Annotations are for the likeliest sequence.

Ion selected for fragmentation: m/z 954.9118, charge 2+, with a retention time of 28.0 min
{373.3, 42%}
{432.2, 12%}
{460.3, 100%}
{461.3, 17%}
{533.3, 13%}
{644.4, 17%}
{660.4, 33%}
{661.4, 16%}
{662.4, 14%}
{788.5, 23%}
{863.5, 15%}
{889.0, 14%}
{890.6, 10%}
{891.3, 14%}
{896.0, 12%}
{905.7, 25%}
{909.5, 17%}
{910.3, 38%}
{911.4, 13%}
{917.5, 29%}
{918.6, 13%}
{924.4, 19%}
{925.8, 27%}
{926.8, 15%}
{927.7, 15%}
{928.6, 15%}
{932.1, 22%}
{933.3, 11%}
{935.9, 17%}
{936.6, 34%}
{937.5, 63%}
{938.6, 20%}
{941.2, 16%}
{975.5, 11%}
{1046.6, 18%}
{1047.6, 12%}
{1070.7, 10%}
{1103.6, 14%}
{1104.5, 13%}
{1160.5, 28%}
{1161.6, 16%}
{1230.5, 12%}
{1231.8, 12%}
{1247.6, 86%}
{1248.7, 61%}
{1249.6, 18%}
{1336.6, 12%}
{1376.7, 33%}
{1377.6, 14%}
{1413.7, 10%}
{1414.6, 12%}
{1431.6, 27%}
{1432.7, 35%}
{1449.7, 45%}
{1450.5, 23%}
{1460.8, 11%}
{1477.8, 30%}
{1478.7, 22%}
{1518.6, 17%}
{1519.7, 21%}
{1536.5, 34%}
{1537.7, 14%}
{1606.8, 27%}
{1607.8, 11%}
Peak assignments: 373.3 is y3+ +PEK, 460.3 is y4+ +S, 660.4 is y6+ +SI, 788.5 is y7+ +Q, 917.5 is y8+ +E, 1046.6 is y9+ +E, 1160.5 is y10+ +N, 1247.6 is y11+ +S, 1376.7 is y12+ +E, 1477.8 is y13+ +T, 1606.8 is y14+ +E, 432.2 is b3+ +C[Propionamide]QE, 533.3 is b4+ +T, 863.5 is b7+ +ESN, 1336.6 is b11+, 1449.7 is b12+ +I, 644.4 is b5-H2O+, 975.5 is b8-NH3+, 1103.6 is b9-H2O+, 1431.6 is b12-H2O+, 1432.7 is b12-NH3+, 1518.6 is b13-H2O+, 1519.7 is b13-NH3+, 461.3 is y4+ 13C, 661.4 is y6+ 13C, 918.6 is y8+ 13C, 1047.6 is y9+ 13C, 1161.6 is y10+ 13C, 1248.7 is y11+ 13C, 1377.6 is y12+ 13C, 1450.5 is b12+ 13C, 1478.7 is y13+ 13C, 1607.8 is y14+ 13C
Rank 1: C[Propionamide]QETESNEEQSISPEK
How sure: 70%
Alternative assignments: something unlisted, 30%

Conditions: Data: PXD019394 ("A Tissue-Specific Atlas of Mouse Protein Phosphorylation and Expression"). Source species: Mus musculus. The sample: run type: fraction series; material: brain; extract: whole proteome, in-gel tryptic digest; fraction: 2. Proteins were digested with trypsin. MS/MS on LTQ Orbitrap, fragmentation by CID. Fragment tolerance: 0.5 m/z.